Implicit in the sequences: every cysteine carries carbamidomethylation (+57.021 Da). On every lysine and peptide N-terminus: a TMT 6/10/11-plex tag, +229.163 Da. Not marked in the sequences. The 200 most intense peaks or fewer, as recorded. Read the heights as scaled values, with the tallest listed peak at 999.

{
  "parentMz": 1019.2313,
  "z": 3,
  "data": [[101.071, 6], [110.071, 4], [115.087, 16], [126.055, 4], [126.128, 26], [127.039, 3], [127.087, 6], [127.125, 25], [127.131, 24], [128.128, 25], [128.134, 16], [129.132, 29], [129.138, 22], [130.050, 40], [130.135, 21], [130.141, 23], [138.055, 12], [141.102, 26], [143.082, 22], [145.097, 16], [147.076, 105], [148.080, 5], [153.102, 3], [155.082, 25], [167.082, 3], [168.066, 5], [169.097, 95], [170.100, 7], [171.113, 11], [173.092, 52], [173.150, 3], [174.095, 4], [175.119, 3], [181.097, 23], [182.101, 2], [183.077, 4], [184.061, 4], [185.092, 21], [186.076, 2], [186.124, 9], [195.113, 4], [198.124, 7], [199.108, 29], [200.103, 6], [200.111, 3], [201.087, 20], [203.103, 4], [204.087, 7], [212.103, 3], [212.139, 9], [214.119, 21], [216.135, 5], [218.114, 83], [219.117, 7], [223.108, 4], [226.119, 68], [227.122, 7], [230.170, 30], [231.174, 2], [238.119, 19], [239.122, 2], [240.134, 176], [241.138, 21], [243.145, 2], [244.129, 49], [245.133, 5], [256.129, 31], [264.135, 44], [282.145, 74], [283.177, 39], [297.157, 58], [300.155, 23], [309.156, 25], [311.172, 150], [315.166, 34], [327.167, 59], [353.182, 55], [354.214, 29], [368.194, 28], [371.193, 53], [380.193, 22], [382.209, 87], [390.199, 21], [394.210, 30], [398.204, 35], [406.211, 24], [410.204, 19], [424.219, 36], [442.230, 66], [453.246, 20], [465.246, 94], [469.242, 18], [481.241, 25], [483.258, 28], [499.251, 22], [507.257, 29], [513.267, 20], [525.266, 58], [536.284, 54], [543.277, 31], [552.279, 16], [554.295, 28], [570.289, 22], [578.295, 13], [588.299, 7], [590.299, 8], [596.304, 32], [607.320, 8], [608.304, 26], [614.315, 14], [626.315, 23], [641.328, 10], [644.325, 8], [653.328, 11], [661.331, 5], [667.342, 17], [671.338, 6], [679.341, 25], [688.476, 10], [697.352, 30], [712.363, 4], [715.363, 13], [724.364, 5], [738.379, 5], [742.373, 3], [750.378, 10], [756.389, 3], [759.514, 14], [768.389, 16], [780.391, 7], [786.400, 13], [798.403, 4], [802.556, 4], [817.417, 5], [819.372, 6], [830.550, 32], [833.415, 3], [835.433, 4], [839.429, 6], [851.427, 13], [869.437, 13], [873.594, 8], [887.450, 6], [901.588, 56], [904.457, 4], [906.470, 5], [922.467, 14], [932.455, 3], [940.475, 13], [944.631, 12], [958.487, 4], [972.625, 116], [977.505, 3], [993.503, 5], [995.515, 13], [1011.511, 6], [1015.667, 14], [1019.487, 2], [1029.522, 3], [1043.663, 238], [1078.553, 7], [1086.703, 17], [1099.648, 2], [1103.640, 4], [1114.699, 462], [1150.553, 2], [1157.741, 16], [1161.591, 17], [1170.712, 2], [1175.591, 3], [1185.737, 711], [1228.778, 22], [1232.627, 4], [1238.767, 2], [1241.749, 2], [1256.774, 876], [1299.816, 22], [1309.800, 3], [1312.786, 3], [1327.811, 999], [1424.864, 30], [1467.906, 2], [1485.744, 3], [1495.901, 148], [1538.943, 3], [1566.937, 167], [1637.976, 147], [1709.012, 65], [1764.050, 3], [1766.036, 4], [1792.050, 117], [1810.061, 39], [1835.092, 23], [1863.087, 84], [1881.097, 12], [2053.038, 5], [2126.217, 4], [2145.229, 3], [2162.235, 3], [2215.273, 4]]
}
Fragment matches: y1 +Q at 147.076 | y2 +A at 218.114 | y4 +TA at 390.199 | y13 at 1175.591 | b2 +TK at 688.476 | b3 +A at 759.514 | b4 +A at 830.550 | b5 +A at 901.588 | b6 +A at 972.625 | b7 +A at 1043.663 | b8 +A at 1114.699 | b9 +A at 1185.737 | b10 +A at 1256.774 | b11 +A at 1327.811 | b12 +P at 1424.864 | b13 +A at 1495.901 | b14 +A at 1566.937 | b15 +A at 1637.976 | b16 +A at 1709.012 | b17 +T at 1810.061 | b18 +A at 1881.097 | y2-H2O at 200.103 | y2-NH3 at 201.087 | b10-H2O at 1238.767 | b11-H2O at 1309.800 | b17-H2O at 1792.050 | b18-H2O at 1863.087 | b21-H2O at 2162.235 | a4 at 802.556 | a5 at 873.594 | a6 at 944.631 | a7 at 1015.667 | a8 at 1086.703 | a9 at 1157.741 | a10 at 1228.778 | a11 at 1299.816 | a13 at 1467.906 | a14 at 1538.943 | internal AA-CO at 115.087 | internal AP-CO at 141.102 | internal AA at 143.082 | internal AT-CO at 145.097 | internal AT-H2O at 155.082 | internal AP at 169.097 | internal PT-CO at 171.113 | internal AT at 173.092 | internal PT-H2O at 181.097 | internal TT-H2O at 185.092 | internal PT at 199.108 | internal TT at 203.103 | internal AAA at 214.119 | internal AAT-H2O at 226.119 | internal AAP at 240.134 | internal AAT at 244.129 | internal PTT-H2O at 282.145 | internal PTT at 300.155 | internal AAAP at 311.172 | internal AAAT at 315.166 | internal TAPT at 371.193 | internal PAAAA at 382.209 | internal PTTAA at 442.230 | internal PAAAAT at 483.258 | internal PTTAAT at 543.277 | imm. Q at 101.071 | intact tag at 230.170 | reporter at 126.128 | reporter at 127.125 | reporter at 127.131 | reporter at 128.128 | reporter at 128.134 | reporter at 129.132 | reporter at 129.138 | reporter at 130.135 | reporter at 130.141 | y1 iso1 at 148.080 | internal AP iso1 at 170.100 | internal AT iso1 at 174.095 | internal PT-H2O iso1 at 182.101 | internal PT iso1 at 200.111 | y2 iso1 at 219.117 | internal AAT-H2O iso1 at 227.122 | intact tag iso1 at 231.174 | internal AAP iso1 at 241.138 | internal AAT iso1 at 245.133
Match: TKAAAAAAAAAPAAAATAPTTAATTAATAAQ
Estimated probability: 99%
Calculated mass: 3054.6715 Da | Mass error: +0.2 ppm | Bonds covered: 20 of 30 | Species: Homo sapiens | Observed mass: 3054.672 Da | Order not fixed by the main ion series: T1-K2, P19-A27, T28-A29

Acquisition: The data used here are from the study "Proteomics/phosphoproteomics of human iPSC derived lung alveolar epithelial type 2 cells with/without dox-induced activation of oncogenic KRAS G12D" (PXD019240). Organism: Homo sapiens. Recorded for this sample: strain: iPSC line with NKX2-1 GFP and SFTPC tdTomato reporters; material: iPSC-derived alveolar epithelial type 2 cells; genotype: doxycycline-inducible KRAS G12D in AAVS1; extract: whole proteome; tmt mix: doxycycline vs vehicle. The protease here was trypsin. Spectrometer: Q Exactive HF-X. Where isotope peaks gave a fragment's charge, it was converted to its singly charged m/z.